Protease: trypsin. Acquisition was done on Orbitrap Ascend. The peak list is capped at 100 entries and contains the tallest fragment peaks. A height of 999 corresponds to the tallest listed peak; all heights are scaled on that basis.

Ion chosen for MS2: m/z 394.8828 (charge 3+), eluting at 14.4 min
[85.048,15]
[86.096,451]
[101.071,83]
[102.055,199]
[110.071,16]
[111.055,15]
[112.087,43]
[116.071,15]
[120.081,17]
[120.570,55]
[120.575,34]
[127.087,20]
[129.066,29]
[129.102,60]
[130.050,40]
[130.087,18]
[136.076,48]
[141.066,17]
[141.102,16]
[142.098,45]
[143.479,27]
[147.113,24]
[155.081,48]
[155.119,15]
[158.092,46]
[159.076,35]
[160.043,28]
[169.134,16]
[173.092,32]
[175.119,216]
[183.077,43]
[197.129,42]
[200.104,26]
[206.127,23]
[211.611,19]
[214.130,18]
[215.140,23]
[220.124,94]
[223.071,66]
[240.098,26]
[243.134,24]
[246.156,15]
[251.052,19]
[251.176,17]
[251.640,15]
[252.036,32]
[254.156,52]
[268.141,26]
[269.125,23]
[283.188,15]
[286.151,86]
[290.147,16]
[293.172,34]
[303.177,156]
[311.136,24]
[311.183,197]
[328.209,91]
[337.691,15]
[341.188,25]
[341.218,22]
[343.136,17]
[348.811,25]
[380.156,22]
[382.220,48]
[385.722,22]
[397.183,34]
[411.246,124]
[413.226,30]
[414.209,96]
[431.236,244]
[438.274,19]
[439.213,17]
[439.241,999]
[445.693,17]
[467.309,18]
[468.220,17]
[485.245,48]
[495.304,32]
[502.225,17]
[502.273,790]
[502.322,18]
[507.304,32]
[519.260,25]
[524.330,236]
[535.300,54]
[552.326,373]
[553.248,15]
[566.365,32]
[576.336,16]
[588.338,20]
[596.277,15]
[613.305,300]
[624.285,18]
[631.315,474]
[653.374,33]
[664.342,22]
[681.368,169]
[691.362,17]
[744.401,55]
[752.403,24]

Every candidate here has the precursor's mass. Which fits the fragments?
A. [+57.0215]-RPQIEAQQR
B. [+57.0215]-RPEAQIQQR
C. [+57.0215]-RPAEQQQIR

Option A: [+57.0215]-RPQIEAQQR.

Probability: 0.90
Annotated peaks:
86.096 L/I immonium
101.071 Q immonium
102.055 E immonium
112.087 R-NH3 immonium
158.092 y1-NH3
175.119 y1
200.104 internal AQ
211.611 b3-NH3++
214.130 b1
215.140 internal IE-CO
220.124 b3++
243.134 internal IE
251.640 y4++
283.188 a2
286.151 y2-NH3
293.172 b2-H2O
303.177 y2
311.183 b2
341.188 b5++
411.246 a3
413.226 y3-H2O
414.209 y3-NH3
431.236 y3
439.241 b3
485.245 y4-NH3
502.273 y4
524.330 a4
535.300 b4-NH3
552.326 b4
613.305 y5-H2O
631.315 y5
653.374 a5
664.342 b5-NH3
681.368 b5
744.401 y6
752.403 b6